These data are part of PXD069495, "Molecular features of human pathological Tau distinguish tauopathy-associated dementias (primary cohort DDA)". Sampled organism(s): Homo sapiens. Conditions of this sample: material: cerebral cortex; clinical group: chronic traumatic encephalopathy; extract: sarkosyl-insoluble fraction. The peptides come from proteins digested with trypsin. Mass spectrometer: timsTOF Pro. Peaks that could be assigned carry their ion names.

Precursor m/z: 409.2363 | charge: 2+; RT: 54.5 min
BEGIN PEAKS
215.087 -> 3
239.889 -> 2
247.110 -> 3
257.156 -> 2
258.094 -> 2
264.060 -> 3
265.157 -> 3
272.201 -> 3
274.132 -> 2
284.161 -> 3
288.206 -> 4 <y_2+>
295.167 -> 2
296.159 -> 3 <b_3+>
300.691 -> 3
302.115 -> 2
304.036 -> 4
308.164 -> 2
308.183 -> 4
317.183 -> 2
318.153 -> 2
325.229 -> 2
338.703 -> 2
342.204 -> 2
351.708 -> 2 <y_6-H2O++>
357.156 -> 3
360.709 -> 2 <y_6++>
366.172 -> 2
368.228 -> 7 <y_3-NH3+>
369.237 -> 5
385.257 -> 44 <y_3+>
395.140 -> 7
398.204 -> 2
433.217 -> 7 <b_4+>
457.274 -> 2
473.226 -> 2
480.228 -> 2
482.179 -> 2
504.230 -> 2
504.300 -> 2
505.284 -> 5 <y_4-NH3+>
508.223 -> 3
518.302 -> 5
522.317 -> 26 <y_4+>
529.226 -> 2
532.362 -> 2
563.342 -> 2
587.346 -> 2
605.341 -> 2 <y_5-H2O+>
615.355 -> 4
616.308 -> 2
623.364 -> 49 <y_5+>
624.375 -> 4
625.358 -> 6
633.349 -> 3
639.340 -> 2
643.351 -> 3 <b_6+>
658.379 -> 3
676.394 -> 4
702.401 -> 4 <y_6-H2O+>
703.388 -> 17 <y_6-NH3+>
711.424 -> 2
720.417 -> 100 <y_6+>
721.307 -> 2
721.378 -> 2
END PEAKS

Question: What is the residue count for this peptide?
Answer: A total of 7 residues.

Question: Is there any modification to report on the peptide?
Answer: None to report.

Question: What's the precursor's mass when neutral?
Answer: By the relation M = (m/z − 1.00728) × 2, M is 816.458 Da.

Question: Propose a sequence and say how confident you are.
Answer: PPTHPIR, 99%

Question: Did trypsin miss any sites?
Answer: No missed sites.

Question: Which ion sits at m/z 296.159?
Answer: That's b_3+ at m/z 296.159, in other words the first 3 residues (PPT), charge 1+.

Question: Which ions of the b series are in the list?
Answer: b3, b4 and b6.

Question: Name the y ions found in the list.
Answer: y2, y3, y4, y5 and y6.